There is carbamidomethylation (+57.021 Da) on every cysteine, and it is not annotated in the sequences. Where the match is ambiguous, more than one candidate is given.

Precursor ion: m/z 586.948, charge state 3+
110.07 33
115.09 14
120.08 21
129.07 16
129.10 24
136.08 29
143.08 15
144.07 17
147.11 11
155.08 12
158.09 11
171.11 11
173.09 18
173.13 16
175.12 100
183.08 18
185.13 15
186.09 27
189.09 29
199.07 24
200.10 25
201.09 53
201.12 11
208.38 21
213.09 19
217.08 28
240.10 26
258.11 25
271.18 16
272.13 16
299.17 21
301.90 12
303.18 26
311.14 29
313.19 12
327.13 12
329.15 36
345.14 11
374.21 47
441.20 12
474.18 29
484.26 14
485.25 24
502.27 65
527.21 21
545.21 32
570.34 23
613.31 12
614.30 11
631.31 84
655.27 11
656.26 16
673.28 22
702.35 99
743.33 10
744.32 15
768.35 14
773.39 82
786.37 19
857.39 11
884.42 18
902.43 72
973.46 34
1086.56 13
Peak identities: 175.12 y1, 702.35 y6, 631.31 y5, 773.39 y7, 902.43 y8, 502.27 y4, 201.09 int(EA), 374.21 y3, 329.15 int(QEA), 973.46 y9, 545.21 b5, 474.18 b4, 311.14 int(QEA-H2O), 189.09 a2, 217.08 b2, 303.18 y2, 240.10 int(QE-H2O), 258.11 int(QE), 200.10 int(AQ), 485.25 y4-NH3, 199.07 b2-H2O, 673.28 b6, 527.21 b5-H2O, 786.37 b7, 884.42 y8-H2O, 173.09 int(EA-CO), 183.08 int(EA-H2O), 272.13 int(AEA), 656.26 b6-NH3, 143.08 int(AA), 185.13 int(LA), 484.26 y4-H2O, 115.09 int(AA-CO), 768.35 b7-H2O, 1086.56 y10, 313.19 int(AQL), 327.13 b3-H2O, 613.31 y5-H2O, 158.09 y1-NH3, 345.14 b3, 655.27 b6-H2O, 857.39 b8
Best candidate: DTQEAQLAEAAEQAQR
Match confidence: almost certain, 99%
Next best: none in contention
Modified residues: none | Elemental formula: C70H115N23O30 | Monoisotopic mass: 1757.8180 Da | Measured neutral mass: 1757.822 Da | Residues whose order the peaks leave open: D1-T2

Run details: Protein cleavage by trypsin. Fragmentation by HCD; spectra measured on Q Exactive.